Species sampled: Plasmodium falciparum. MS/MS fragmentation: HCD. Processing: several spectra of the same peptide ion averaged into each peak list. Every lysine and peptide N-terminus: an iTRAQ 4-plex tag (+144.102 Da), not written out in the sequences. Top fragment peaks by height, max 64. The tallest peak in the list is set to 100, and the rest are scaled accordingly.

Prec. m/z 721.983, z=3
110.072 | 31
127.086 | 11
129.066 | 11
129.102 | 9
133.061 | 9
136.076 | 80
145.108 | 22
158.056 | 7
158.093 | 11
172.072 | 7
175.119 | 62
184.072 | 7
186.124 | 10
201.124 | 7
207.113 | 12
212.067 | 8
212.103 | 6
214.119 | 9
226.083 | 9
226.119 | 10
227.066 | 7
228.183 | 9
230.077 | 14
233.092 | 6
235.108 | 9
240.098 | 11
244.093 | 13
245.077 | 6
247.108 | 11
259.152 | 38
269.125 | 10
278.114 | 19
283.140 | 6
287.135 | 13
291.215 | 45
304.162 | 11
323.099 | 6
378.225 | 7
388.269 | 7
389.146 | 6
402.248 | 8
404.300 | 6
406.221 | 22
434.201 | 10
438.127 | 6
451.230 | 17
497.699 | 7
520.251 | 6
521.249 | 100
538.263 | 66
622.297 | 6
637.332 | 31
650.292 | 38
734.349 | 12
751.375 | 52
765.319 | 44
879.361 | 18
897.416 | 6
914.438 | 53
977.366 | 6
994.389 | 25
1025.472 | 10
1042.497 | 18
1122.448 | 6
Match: NFDEDNDQQYNVSFER
Reliability: 99%
Lower-ranked matches: nothing close
Calculated mass: 2162.9263 Da | Matched intensity: 77% | Backbone bonds with an ion: 15 of 15
Interpreted peaks: immonium Y 136.076, cleaved tag 145.108, y1-NH3 158.093, y1 175.119, int(NV-CO) 186.124, int(SF-CO) 207.113, int(NV) 214.119, y3^2 226.119, int(DE-H2O) 227.066, int(DN) 230.077, int(SF) 235.108, int(DQ) 244.093, int(DE) 245.077, b1 259.152, int(YN) 278.114, y2-NH3 287.135, y2 304.162, a2 378.225, b2 406.221, y3-NH3 434.201, y3 451.230, y4-H2O 520.251, b3 521.249, y4 538.263, a4 622.297, y5 637.332, b4 650.292, y6-NH3 734.349, y6 751.375, b5 765.319, b6 879.361, y7-NH3 897.416, y7 914.438, b7-NH3 977.366, b7 994.389, y8-NH3 1025.472, y8 1042.497, b8 1122.448